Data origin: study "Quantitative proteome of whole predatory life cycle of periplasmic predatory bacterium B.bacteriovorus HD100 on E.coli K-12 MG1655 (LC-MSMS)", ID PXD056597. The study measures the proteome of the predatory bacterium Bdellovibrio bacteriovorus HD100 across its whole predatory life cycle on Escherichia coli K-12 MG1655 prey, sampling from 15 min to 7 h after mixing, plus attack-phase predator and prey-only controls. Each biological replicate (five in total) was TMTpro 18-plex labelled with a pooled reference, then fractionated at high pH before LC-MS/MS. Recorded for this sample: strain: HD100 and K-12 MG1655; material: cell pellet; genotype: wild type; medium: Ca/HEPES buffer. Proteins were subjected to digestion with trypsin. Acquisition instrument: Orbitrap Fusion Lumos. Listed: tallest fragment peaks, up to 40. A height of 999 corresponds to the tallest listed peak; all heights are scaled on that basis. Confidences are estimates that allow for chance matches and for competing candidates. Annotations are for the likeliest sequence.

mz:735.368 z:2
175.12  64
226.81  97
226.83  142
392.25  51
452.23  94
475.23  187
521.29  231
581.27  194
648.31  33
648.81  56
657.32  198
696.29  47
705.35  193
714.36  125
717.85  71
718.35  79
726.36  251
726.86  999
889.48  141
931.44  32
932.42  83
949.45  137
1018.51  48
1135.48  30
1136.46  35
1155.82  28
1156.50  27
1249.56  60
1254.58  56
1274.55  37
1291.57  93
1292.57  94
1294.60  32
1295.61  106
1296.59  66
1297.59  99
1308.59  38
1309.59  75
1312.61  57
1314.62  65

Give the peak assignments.
175.12 y1
392.25 b1
452.23 y3
475.23 y7++
521.29 b2
581.27 y4
648.31 b8++
696.29 y5
726.36 prec-H2O++
726.86 prec-NH3++
889.48 b5
931.44 y7-H2O
932.42 y7-NH3
949.45 y7
1018.51 b6

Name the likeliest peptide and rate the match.
1. [+304.2071]-SEPRDEYNR, 99%

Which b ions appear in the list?
b1, b2, b5, b6 and b8.